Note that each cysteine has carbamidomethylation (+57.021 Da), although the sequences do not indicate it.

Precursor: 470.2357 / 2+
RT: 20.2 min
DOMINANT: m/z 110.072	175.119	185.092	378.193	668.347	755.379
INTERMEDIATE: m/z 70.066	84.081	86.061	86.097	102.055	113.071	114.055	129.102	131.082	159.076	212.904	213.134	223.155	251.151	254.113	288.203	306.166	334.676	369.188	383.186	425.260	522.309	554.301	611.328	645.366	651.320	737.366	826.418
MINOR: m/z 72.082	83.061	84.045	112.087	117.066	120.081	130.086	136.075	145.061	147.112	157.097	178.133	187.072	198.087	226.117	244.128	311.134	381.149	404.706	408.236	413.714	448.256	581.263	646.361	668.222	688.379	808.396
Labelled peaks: 175.119 = y1, 288.203 = y2, 425.260 = y3, 554.301 = y4, 611.328 = y5, 306.166 = y5²⁺, 668.347 = y6, 334.676 = y6²⁺, 755.379 = y7, 378.193 = y7²⁺, 826.418 = y8, 413.714 = y8²⁺, 114.055 = b1, 185.092 = b2, 383.186 = b8²⁺, 408.236 = y3-NH3, 651.320 = y6-NH3, 737.366 = y7-H2O, 369.188 = y7-H2O²⁺, 808.396 = y8-H2O, 404.706 = y8-H2O²⁺, 254.113 = b3-H2O, 311.134 = b4-H2O, 86.061 = a1, 157.097 = a2, 244.128 = a3, 117.066 = int SG-CO, 131.082 = int AS-CO, 145.061 = int SG, 159.076 = int AS, 187.072 = int GE, 223.155 = int HL-CO, 251.151 = int HL, 381.149 = int GGEH, 84.045 = Imm-E-H2O, 86.097 = Imm-L/I, 102.055 = Imm-E, 110.072 = Imm-H, 112.087 = Imm-R-NH3
Call: (+42.01)-AASGGEHLR [0.99]
Modified residues: acetylation on the N-terminus; Calculated monoisotopic mass: 938.4570 Da; Error: -0.2 ppm; Cleavages seen: 8 of 8; Neutral mass: 938.457 Da; Order not shown by the fragments: none

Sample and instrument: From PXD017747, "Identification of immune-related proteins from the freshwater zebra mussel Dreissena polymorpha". Source species: Dreissena polymorpha. The protease used was trypsin. The mass spectrometer was Q Exactive HF.